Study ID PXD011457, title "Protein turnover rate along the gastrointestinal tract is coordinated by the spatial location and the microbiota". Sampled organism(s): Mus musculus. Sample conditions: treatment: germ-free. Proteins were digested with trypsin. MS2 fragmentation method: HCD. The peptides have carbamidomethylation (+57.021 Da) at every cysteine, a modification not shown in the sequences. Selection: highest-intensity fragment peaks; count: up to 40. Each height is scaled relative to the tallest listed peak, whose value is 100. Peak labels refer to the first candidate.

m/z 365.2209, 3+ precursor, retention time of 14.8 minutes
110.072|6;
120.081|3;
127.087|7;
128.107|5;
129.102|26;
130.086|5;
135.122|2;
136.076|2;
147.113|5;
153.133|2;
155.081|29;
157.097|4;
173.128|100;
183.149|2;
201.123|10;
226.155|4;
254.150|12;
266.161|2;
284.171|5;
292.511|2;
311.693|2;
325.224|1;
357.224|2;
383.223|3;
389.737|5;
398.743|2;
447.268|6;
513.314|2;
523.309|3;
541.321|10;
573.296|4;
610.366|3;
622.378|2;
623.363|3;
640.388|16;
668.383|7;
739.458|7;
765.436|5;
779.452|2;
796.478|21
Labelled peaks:
| m/z | ion |
|---|---|
| 147.113 | y1 +K |
| 284.171 | y2 +H |
| 541.321 | y4 +TR |
| 640.388 | y5 +V |
| 739.458 | y6 +V |
| 796.478 | y7 +G |
| 398.743 | y7++ |
| 447.268 | y8++ +P |
| 201.123 | b2 +SL |
| 129.102 | y1-H2O |
| 130.086 | y1-NH3 |
| 266.161 | y2-H2O |
| 523.309 | y4-H2O |
| 622.378 | y5-H2O |
| 623.363 | y5-NH3 |
| 311.693 | y5-H2O++ |
| 779.452 | y7-NH3 |
| 389.737 | y7-H2O++ |
| 173.128 | a2 |
| 127.087 | int. PG-CO |
| 155.081 | int. PG |
| 157.097 | int. GV |
| 254.150 | int. PGV |
| 357.224 | int. VTR |
| 610.366 | int. PGVVTR |
| 110.072 | Imm-H |
Sequence: SLPGVVTRHK (very high, 99%)
PTMs: none | Molecular formula: C48H84N16O13 | Theoretical neutral mass: 1092.6404 Da | Precursor error: +0.5 ppm | Matched intensity: 88% | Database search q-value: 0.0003 | Protein match: Isocitrate dehydrogenase [NAD] subunit gamma 1, mitochondrial (Idh3g, P70404) | Location: 150-159 | Protein's organism: Mus musculus | Observed mass: 1092.641 Da | Stretches of unproven order: S1-L2, T7-R8